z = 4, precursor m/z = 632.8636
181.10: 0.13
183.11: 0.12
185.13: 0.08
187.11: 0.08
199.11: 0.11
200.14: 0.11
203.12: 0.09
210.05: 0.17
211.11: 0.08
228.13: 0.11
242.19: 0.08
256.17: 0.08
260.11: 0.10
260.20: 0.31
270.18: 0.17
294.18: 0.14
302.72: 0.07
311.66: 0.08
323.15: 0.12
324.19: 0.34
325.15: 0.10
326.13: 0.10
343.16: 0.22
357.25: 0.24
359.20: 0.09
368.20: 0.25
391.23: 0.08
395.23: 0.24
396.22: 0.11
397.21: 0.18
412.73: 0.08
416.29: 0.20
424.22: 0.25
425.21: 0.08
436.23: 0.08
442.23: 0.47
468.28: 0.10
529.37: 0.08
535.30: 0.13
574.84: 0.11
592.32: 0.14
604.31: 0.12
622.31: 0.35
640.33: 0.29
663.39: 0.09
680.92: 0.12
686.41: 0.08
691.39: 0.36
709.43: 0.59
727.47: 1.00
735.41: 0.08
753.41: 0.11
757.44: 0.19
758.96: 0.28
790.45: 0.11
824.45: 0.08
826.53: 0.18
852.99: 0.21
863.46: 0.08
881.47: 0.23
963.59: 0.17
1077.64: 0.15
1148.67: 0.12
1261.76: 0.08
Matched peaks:
mz,ion
260.20,y2
416.29,y4
529.37,y5
727.47,y7
826.53,y8
963.59,y9
1077.64,y10
1148.67,y11
574.84,y11++
1261.76,y12
680.92,y13++
709.43,y14++
758.96,y15++
852.99,y17++
228.13,b2
343.16,b3
442.23,b4
640.33,b6
753.41,b7
824.45,b8
881.47,b9
242.19,y2-H2O
211.11,b2-NH3
325.15,b3-H2O
326.13,b3-NH3
424.22,b4-H2O
425.21,b4-NH3
622.31,b6-H2O
735.41,b7-H2O
863.46,b9-H2O
200.14,a2
181.10,int PT-H2O
185.13,int LA
199.11,int PT
256.17,int VGV
260.11,int AGM
270.18,int GVL
323.15,int ANH
436.23,int LANH
468.28,int PTIGV
Proposed sequence: QVDVPTLAGMVGVLANHVPTIGVLK, near certain
PTMs: none
Formula: C114H194N30O32S
Cleavages seen: 19 of 24
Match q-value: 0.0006
From protein: ATP synthase subunit delta, mitochondrial (F58F12.1, Q09544)
Position in protein: 50-74
Organism: Caenorhabditis elegans

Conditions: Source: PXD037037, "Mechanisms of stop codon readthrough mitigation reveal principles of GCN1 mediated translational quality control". Organisms in this study: Caenorhabditis elegans and Homo sapiens. For digestion, trypsin was used. Instrument = Q Exactive HF; fragmentation = HCD.